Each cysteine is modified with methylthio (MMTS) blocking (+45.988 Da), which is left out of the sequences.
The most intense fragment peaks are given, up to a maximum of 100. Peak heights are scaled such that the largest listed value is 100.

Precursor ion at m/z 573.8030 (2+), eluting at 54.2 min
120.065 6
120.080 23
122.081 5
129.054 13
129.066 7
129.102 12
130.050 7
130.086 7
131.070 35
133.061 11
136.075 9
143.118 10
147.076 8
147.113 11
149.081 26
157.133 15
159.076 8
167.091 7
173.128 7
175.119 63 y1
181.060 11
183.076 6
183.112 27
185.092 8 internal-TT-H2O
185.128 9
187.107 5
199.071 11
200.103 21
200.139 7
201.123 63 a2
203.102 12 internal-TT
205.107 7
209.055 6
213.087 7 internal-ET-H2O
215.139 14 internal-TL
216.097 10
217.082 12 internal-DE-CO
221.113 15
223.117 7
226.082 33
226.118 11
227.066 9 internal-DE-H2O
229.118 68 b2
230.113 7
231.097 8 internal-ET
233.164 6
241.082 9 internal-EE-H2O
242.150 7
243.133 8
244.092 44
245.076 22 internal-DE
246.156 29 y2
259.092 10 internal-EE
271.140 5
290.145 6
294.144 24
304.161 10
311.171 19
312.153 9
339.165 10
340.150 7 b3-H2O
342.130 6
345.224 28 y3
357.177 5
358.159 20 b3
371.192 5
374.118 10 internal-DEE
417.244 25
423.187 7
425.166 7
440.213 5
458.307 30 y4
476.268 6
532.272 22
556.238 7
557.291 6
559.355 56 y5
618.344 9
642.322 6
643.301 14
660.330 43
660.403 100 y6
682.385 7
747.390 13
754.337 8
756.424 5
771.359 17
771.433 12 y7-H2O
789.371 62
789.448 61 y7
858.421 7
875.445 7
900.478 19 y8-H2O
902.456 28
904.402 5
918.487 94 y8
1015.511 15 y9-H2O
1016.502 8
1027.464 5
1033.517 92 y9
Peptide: LDEETTLVAR
Match probability: 99%
Other contenders: none in contention
PTMs: none; Intensity explained: 49%; Bond coverage: 9 of 9; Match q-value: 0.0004; Protein match: Eukaryotic translation initiation factor 3 subunit D (AXG93_4794s1230, A0A176VGQ9); Protein's organism: Marchantia polymorpha; Neutral mass: 1145.591 Da

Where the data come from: Sample origin: Marchantia polymorpha. Proteins were proteolysed with trypsin. The fragmentation method was HCD, and the measurements were made on Orbitrap Exploris 480.